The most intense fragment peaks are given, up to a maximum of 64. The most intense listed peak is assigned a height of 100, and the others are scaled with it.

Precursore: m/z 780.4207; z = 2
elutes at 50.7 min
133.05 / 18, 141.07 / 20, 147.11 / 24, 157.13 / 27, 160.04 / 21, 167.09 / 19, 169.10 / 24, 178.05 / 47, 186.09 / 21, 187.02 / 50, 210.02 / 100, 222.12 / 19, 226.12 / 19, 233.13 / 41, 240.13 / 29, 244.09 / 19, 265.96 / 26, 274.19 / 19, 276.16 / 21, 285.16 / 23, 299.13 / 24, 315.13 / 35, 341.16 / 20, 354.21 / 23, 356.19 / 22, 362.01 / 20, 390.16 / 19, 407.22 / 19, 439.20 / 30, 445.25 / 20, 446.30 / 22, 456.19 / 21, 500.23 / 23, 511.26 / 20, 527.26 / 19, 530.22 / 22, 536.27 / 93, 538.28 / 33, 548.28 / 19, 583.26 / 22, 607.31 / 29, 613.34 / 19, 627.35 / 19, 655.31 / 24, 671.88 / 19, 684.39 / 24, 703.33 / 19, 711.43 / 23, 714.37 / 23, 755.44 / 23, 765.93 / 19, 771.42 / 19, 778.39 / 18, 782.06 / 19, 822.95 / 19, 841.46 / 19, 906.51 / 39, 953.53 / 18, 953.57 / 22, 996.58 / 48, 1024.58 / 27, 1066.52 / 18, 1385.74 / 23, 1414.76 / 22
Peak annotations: {"y1": 147.11, "y2": 276.16, "y4": 536.27, "y5": 607.31, "b5": 613.34, "precursor-H2O(2+)": 771.42, "b9": 953.53, "a10": 996.58, "b10": 1024.58}
Proposed peptide: EVIRDVAGLAPYEK
Confidence: highly likely, 90%
Mods: none
Molecular formula: C70H114N18O22
Calculated monoisotopic mass: 1558.8355 Da
Intensity explained: 18%
Cleavages seen: 5 of 13
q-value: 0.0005
From protein: 60S ribosomal protein L36 (CHLRE_12g484050v5, A8JHU2)
Position in protein: 41-54
Stretches of unproven order: E1-D5, V6-L9, P11-Y12

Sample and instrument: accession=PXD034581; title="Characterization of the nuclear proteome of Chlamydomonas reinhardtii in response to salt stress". The sample is from Chlamydomonas reinhardtii. Nuclei isolated and nuclear proteins extracted (CelLytic PN kit); DTT reduction, iodoacetamide alkylation, trypsin digestion, C18 STAGE-tip desalting; nanoLC (Acquity, BEH130 C18, 85 min gradient) with CaptiveSpray on a Q-TOF maXis 3G, LC-MS/MS. Enzyme used for proteolysis: trypsin. The measurements were made on maXis.